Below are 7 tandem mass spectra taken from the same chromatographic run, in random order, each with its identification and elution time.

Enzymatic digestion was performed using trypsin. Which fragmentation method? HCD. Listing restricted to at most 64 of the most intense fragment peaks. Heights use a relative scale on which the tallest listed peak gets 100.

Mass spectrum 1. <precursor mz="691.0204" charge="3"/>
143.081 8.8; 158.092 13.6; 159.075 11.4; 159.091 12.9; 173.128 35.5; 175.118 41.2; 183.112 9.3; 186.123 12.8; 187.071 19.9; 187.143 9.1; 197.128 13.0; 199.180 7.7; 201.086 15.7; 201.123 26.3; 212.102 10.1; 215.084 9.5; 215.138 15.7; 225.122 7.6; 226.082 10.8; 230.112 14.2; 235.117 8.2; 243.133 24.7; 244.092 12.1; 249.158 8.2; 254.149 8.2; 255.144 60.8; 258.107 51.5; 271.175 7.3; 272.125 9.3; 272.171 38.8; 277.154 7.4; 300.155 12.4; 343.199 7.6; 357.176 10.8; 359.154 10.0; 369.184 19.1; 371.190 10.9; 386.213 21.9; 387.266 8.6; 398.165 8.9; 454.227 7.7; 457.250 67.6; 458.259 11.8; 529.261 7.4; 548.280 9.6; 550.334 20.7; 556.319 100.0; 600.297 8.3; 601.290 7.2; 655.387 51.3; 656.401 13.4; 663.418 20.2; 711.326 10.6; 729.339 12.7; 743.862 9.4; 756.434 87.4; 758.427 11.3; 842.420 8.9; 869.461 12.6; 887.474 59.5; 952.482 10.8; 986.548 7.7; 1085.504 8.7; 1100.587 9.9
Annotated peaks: y5+ = 556.319, y7+ = 756.434, y4+ = 457.250, y2-NH3+ = 255.144, y8+ = 887.474, b3+ = 258.107, y6+ = 655.387, y1+ = 175.118, y2+ = 272.171, int(LS-CO) = 173.128, int(LS) = 201.123, int(EL) = 243.133, y3+ = 386.213, int(GE) = 187.071, y3-NH3+ = 369.184, int(AE) = 201.086, int(EL-CO) = 215.138, a3+ = 230.112, y1-NH3+ = 158.092, b8+ = 729.339, y8-H2O+ = 869.461, int(GEL) = 300.155, int(EN) = 244.092, int(SA) = 159.075, b4+ = 371.190, int(EN-H2O) = 226.082, int(LEN) = 357.176, b8-H2O+ = 711.326, int(NP) = 212.102, int(SAAE) = 359.154, y10+ = 1100.587, int(AAE) = 272.125, int(LS-H2O) = 183.112, b9+ = 842.420, int(AA) = 143.081, b11+ = 1085.504, b7+ = 600.297, y9+ = 986.548, int(EL-H2O) = 225.122, a4+ = 343.199, b6+ = 529.261
Best hit: AGELSAAELENVMTVVANPR
Estimated confidence: 0.98
Alternatives: n/a
tR = 66.5 min

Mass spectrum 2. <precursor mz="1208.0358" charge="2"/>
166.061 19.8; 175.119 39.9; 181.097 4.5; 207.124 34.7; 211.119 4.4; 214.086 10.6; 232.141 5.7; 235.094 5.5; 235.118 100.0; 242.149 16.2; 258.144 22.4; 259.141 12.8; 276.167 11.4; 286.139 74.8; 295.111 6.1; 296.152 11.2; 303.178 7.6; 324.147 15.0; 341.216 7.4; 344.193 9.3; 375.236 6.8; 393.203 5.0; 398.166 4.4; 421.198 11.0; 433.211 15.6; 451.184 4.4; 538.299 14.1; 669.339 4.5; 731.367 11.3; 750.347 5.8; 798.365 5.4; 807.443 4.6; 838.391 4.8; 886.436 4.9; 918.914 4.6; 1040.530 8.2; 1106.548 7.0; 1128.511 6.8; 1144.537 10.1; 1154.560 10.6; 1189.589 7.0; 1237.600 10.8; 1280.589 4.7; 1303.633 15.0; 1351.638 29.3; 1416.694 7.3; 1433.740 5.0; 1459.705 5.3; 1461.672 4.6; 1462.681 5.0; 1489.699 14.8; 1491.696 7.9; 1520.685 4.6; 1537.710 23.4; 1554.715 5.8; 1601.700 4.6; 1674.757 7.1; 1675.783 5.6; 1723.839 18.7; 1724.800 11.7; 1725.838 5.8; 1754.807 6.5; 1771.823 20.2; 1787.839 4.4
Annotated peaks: b3+ = 286.139, y1+ = 175.119, y12-CH4SO+ = 1351.638, a3+ = 258.144, b4+ = 433.211, y4+ = 538.299, y2-NH3+ = 259.141, y2+ = 276.167, int(PHW) = 421.198, y11-CH4SO+ = 1237.600, y10+ = 1154.560, y9+ = 1040.530, y3+ = 375.236, y13+ = 1601.700, y5+ = 669.339
Best hit: DGIFM[Oxidation]PHWNM[Oxidation]NANSVMYVTR
Estimated confidence: 0.95
Alternatives: n/a
tR = 55.8 min

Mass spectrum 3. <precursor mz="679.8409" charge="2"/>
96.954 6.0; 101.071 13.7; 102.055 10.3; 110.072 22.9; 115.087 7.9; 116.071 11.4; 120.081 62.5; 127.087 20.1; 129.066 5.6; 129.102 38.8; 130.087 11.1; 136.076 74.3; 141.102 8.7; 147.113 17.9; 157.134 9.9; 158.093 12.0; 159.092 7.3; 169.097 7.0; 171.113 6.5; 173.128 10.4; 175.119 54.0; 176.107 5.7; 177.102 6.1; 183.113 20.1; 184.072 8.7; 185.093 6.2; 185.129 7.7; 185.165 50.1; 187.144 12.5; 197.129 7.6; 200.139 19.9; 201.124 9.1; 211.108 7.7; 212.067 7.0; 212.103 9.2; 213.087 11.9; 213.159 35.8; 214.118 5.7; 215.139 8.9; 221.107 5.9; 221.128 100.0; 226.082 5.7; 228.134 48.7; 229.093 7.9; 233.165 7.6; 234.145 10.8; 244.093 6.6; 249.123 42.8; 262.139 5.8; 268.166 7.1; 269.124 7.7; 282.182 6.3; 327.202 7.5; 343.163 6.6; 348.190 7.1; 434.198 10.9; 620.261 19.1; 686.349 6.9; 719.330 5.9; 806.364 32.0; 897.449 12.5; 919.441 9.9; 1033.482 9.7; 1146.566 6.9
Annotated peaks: a2+ = 221.128, Imm-F = 120.081, b2+ = 249.123, y1-H2O+ = 129.102, y1+ = 147.113, y8+ = 897.449, y1-NH3+ = 130.087, y2+ = 234.145, int(PNG) = 269.124, b3+ = 348.190, y6+ = 686.349
Best hit: TFVNPNGFTFSK
Estimated confidence: 0.99
Alternatives: n/a
tR = 43.9 min

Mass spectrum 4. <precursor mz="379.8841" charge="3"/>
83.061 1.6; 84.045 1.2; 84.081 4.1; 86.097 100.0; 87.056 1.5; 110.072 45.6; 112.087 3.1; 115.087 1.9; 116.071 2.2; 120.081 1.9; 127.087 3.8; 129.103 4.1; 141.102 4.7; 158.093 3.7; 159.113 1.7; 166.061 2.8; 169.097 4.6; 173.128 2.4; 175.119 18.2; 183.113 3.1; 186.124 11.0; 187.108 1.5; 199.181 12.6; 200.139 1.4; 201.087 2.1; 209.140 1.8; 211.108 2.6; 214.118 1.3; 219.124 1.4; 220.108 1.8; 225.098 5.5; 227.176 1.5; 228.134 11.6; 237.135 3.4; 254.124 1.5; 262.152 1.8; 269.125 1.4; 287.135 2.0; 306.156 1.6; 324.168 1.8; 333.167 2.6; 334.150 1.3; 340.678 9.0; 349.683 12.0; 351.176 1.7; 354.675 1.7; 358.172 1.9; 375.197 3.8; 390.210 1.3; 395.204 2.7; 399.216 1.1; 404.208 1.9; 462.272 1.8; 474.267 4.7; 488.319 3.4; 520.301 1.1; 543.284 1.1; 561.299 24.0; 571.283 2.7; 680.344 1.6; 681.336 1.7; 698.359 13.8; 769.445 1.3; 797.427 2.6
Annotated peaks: Imm-L/I = 86.097, Imm-H = 110.072, y5+ = 561.299, y1+ = 175.119, y6+ = 698.359, a2+ = 199.181, y6++ = 349.683, int(LN) = 228.134, int(NV-CO) = 186.124, y6-H2O++ = 340.678, int(HS) = 225.098, y4+ = 474.267, int(SV-H2O) = 169.097, y3+ = 375.197, y1-NH3+ = 158.093, int(VH) = 237.135, Imm-R-NH3 = 112.087, int(HSVA) = 395.204, y7+ = 797.427, int(AE) = 201.087, y2-NH3+ = 287.135, y3-NH3+ = 358.172, int(VH-CO) = 209.140, int(VHS) = 324.168, y6-NH3+ = 681.336, int(SV-CO) = 159.113, int(NVH) = 351.176, y6-H2O+ = 680.344, int(VHS-H2O) = 306.156, int(SV) = 187.108, b2+ = 227.176, Imm-N = 87.056, int(LN-CO) = 200.139, int(NV) = 214.118, y7-H2O++ = 390.210, Imm-E-H2O = 84.045, y5-H2O+ = 543.284, y7++ = 399.216
Best hit: LLNVHSVAER
Estimated confidence: 0.99
Alternatives: n/a
tR = 20.6 min

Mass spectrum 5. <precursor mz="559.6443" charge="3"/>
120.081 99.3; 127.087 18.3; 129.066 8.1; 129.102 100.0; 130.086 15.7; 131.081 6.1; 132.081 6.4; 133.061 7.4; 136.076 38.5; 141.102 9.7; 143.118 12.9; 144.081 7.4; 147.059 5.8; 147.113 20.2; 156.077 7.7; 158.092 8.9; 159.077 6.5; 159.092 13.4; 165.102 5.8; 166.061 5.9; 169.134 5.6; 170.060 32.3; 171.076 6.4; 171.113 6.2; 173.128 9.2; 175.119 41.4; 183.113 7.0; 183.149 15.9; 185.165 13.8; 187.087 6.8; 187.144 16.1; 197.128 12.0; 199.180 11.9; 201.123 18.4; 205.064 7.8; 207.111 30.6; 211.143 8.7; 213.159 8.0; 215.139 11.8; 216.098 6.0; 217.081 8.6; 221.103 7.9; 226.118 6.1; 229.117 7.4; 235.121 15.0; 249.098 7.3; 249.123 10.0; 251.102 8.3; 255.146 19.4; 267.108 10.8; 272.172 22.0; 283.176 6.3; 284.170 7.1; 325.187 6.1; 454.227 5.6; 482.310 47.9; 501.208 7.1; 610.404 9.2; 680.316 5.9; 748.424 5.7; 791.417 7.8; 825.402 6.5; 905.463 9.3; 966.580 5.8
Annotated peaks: Imm-F = 120.081, y4+ = 482.310, y1+ = 175.119, a2+ = 207.111, y2+ = 272.172, y2-NH3+ = 255.146, y5+ = 610.404, y1-NH3+ = 158.092, b4+ = 501.208, b7+ = 825.402, int(PLN) = 325.187, y8+ = 966.580, int(PLNE) = 454.227
Best hit: SFEHPLNELKPIPR
Estimated confidence: 0.99
Alternatives: n/a
tR = 32.4 min

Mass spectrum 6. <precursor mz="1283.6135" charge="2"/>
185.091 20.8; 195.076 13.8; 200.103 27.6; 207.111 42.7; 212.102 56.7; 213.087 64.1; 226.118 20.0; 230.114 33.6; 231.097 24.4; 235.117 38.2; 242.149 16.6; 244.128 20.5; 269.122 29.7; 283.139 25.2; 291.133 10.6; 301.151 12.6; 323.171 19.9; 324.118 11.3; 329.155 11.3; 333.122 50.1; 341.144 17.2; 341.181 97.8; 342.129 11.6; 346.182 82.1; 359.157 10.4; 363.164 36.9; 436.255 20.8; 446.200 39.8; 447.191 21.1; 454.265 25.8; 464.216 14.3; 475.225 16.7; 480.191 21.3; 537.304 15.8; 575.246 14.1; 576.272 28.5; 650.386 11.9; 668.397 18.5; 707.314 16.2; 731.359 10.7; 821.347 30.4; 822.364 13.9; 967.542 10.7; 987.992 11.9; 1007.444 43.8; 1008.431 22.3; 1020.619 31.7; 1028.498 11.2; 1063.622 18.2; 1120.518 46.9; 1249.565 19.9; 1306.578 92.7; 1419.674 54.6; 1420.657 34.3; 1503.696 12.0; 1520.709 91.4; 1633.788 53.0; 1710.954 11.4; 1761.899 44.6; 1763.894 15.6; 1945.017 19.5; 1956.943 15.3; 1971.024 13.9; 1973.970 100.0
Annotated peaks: y17+ = 1973.970, int(PDK) = 341.181, y11+ = 1306.578, y13+ = 1520.709, y3+ = 346.182, int(PD) = 213.087, int(QT-H2O) = 212.102, y12+ = 1419.674, y14+ = 1633.788, y9+ = 1120.518, y15+ = 1761.899, y8+ = 1007.444, a2+ = 207.111, b4-H2O+ = 446.200, b3+ = 363.164, int(QT) = 230.114, y7+ = 821.347, y5+ = 576.272, int(AQ) = 200.103, int(PDKL) = 454.265, int(AQT-H2O) = 283.139, int(TE) = 231.097, b4-NH3+ = 447.191, int(PD-CO) = 185.091, int(DK) = 244.128, y10+ = 1249.565, int(PDKLTL) = 668.397, int(QTE-H2O) = 341.144, y4+ = 475.225, y6+ = 707.314, y17-NH3+ = 1956.943, b4+ = 464.216, b5-H2O+ = 575.246, int(AQT) = 301.151, y13-NH3+ = 1503.696, int(EPD) = 342.129, int(EPD-H2O) = 324.118, y3-NH3+ = 329.155, b9-H2O+ = 1028.498, int(QTE) = 359.157
Best hit: YAQTEPDKLTLGEIWNMTEGNR
Estimated confidence: 0.99
Alternatives: n/a
tR = 63.1 min

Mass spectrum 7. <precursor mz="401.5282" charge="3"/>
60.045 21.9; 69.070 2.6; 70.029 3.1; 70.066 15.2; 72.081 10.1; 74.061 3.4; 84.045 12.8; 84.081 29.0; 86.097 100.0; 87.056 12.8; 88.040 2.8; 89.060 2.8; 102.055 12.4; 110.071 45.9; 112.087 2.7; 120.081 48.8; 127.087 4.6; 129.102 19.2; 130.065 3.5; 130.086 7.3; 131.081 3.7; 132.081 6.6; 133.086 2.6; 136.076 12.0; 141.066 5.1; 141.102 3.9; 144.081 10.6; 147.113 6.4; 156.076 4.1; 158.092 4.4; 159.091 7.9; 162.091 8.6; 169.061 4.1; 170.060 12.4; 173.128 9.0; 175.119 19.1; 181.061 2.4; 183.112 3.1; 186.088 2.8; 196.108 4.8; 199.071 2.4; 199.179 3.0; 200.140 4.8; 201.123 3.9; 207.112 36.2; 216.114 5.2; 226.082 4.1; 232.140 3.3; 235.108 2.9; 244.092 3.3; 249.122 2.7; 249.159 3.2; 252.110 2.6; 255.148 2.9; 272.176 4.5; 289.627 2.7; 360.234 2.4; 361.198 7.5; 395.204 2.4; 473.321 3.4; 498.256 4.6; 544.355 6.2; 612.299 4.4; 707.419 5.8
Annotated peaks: Imm-L/I = 86.097, Imm-F = 120.081, Imm-H = 110.071, a2+ = 207.112, a1+ = 60.045, y1+ = 175.119, Imm-E-H2O = 84.045, Imm-N = 87.056, Imm-E = 102.055, Imm-W = 159.091, y2+ = 361.198, y3+ = 498.256, y4+ = 612.299, y1-NH3+ = 158.092, int(EN-H2O) = 226.082, int(EN) = 244.092, b2+ = 235.108, Imm-R-NH3 = 112.087, int(NH) = 252.110
Best hit: SFENLNHWR
Estimated confidence: 0.95
Alternatives: n/a
tR = 28.8 min